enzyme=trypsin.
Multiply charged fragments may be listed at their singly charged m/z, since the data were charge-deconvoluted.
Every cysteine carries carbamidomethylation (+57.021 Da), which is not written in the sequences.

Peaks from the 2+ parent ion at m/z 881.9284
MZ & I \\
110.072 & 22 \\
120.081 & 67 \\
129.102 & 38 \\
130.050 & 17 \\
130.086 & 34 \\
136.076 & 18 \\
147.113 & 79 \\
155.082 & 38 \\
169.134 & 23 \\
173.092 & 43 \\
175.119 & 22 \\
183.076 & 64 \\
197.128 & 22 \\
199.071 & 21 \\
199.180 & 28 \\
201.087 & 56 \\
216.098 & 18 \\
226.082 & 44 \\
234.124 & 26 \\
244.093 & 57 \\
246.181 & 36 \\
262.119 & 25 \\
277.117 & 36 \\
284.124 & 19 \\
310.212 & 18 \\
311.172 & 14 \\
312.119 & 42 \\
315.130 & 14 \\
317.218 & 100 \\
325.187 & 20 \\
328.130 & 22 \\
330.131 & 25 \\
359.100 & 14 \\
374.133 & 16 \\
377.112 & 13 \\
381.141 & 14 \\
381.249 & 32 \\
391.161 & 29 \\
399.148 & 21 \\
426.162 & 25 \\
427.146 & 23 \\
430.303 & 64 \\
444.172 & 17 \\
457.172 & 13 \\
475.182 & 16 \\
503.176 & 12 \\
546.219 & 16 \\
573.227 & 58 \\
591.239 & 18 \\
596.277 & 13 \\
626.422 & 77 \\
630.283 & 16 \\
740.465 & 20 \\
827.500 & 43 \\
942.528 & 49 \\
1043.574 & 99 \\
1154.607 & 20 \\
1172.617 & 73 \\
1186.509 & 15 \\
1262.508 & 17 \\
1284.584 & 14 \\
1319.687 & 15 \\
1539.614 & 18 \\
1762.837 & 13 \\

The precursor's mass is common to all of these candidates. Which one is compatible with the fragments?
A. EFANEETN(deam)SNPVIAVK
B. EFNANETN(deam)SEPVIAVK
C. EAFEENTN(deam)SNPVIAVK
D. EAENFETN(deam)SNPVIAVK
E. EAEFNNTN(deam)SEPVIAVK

D, sequence EAENFETN(deam)SNPVIAVK.

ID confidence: almost certain, 99%
Marked peaks: y3 at 317.218, y10 at 1043.574, y1 at 147.113, y6 at 626.422, y11 at 1172.617, Imm-F at 120.081, y4 at 430.303, b2-H2O at 183.076, b5-H2O at 573.227, int. EN at 244.093, b2 at 201.087, y9 at 942.528, int. EN-H2O at 226.082, a2 at 173.092, y8 at 827.500, b3-H2O at 312.119, y1-H2O at 129.102, int. FE at 277.117, y2 at 246.181, y1-NH3 at 130.086, int. PVIA at 381.249, int. ENF at 391.161, int. NF-CO at 234.124, int. NF at 262.119, b4-H2O at 426.162, b3 at 330.131, int. PV-CO at 169.134, b4-NH3 at 427.146, int. PV at 197.128, y7 at 740.465, y11-H2O at 1154.607, int. PVI at 310.212, b5 at 591.239, int. EN-CO at 216.098, b4 at 444.172, y12 at 1319.687, int. NPV at 311.172, int. AEN at 315.130